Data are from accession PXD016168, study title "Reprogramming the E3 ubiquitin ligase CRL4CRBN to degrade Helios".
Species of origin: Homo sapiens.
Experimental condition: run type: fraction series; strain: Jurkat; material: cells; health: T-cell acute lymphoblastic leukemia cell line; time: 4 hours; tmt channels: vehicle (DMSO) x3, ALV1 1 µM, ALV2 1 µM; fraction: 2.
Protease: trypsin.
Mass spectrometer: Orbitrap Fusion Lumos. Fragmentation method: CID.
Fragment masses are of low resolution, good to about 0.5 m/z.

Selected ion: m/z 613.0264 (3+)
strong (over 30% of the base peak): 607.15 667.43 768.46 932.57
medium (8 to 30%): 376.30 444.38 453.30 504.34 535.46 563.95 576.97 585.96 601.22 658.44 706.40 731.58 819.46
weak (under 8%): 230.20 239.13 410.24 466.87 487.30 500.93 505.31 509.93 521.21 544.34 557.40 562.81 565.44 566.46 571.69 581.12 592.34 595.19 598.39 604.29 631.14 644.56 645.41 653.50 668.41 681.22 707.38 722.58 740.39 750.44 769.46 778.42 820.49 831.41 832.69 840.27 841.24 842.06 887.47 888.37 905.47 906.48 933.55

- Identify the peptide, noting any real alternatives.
  (tmt)-SFLEILHTYQK(tmt) (99%)

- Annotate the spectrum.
  y1 376.30
y2 504.34
y3 667.43
y4 768.46
y5 905.47
y5 2+ 453.30
y6 2+ 509.93
y7 2+ 566.46
b4 706.40
b5 819.46
b6 932.57
b7 2+ 535.46
b8 2+ 585.96
b10 2+ 731.58
y2-NH3 487.30
y5-H2O 887.47
y5-H2O 2+ 444.38
y7-H2O 2+ 557.40
b8-H2O 2+ 576.97
b9-H2O 2+ 658.44
p-H2O 3+ 607.15
y2 13C 505.31
y3 13C 668.41
b4 13C 707.38
y4 13C 769.46
b5 13C 820.49
y5-H2O 13C 888.37
y5 13C 906.48
b6 13C 933.55

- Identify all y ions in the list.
  y1, y2, y3, y4, y5, y6 and y7.

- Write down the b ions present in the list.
  b4, b5, b6, b7, b8 and b10.